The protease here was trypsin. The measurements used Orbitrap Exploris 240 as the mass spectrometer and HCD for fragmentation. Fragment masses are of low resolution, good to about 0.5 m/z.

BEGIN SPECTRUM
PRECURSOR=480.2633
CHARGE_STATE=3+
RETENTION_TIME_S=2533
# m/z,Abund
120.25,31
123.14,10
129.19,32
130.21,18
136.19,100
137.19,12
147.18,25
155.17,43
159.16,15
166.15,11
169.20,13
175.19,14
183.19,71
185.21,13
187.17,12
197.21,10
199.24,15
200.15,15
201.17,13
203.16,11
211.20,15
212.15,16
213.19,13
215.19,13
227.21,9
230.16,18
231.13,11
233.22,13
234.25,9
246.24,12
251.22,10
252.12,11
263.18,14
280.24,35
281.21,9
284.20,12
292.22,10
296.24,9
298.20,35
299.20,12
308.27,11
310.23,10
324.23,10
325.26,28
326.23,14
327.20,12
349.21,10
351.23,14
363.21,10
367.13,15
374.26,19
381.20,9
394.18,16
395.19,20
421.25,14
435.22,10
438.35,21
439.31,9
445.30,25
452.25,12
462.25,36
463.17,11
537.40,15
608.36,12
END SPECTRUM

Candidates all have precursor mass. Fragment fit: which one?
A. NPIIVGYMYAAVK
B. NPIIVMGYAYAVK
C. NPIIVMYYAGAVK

NPIIVMYYAGAVK, labeled C. Number of matched b and y ions: 8 for A, 8 for B and 12 for C.

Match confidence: 99%
Matched peaks: 147.18 [y1+] | 246.24 [y2+] | 374.26 [y4+] | 445.30 [y5+] | 608.36 [y6+] | 212.15 [b2+] | 325.26 [b3+] | 438.35 [b4+] | 537.40 [b5+] | 129.19 [y1-H2O+] | 421.25 [b4-NH3+] | 136.19 [immonium Y]